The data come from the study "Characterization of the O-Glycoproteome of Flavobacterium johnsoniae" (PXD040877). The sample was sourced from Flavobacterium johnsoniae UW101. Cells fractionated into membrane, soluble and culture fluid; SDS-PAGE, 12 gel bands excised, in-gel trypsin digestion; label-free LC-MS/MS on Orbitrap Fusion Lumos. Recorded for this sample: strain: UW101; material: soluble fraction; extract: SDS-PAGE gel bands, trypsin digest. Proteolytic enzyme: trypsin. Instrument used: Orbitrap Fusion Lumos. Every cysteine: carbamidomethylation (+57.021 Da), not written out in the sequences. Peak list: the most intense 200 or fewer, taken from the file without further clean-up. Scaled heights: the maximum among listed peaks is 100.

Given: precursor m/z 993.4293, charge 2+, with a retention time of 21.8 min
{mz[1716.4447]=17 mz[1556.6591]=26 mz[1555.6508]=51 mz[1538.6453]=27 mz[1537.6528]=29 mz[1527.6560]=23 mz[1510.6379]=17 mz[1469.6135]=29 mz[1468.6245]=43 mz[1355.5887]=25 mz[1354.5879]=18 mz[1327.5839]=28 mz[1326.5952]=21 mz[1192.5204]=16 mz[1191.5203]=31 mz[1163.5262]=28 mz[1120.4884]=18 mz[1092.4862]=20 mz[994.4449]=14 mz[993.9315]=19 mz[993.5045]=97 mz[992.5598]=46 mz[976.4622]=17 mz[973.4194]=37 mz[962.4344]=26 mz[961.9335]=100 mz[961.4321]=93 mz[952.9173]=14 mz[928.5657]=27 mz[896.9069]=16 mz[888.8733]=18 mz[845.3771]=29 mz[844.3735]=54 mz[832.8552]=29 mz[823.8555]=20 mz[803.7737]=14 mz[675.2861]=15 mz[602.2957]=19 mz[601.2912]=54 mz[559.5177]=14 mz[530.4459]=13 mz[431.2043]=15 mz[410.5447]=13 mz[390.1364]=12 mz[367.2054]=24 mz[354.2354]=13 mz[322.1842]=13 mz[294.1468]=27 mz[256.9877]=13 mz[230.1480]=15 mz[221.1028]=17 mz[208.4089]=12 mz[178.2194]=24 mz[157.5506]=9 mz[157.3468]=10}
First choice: ISREDQDEFAYNSHM[Oxidation]K
P(correct): 99%
PTMs: oxidation on M15
Elemental formula: C83H124N24O31S
Theoretical neutral mass: 1984.8585 Da
Precursor mass error: -7.3 ppm
Intensity explained: 59%
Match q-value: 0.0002
From protein: acetyl-CoA C-acyltransferase (Fjoh_4755, A5FAL9)
Protein positions: 162-177
Organism: Flavobacterium johnsoniae
Neutral mass: 1984.844 Da
Order not fixed by the main ion series: I1-D5, Q6-D7, M15-K16
Peaks accounted for:
230.1480: y2-CH4SO
294.1468: y2
367.2054: y3-CH4SO
431.2043: y3
601.2912: b5
602.2957: b5 M+1
844.3735: b7
845.3771: b7 M+1
961.4321: precursor-CH4SO^2
961.9335: precursor-CH4SO^2 M+1
962.4344: precursor-CH4SO^2 M+2
973.4194: b8
1092.4862: a9
1120.4884: b9
1163.5262: a10
1191.5203: b10
1192.5204: b10 M+1
1326.5952: a11
1354.5879: b11
1355.5887: b11 M+1
1468.6245: b12
1527.6560: a13
1537.6528: b13-H2O
1538.6453: b13-H2O M+1
1555.6508: b13
1556.6591: b13 M+1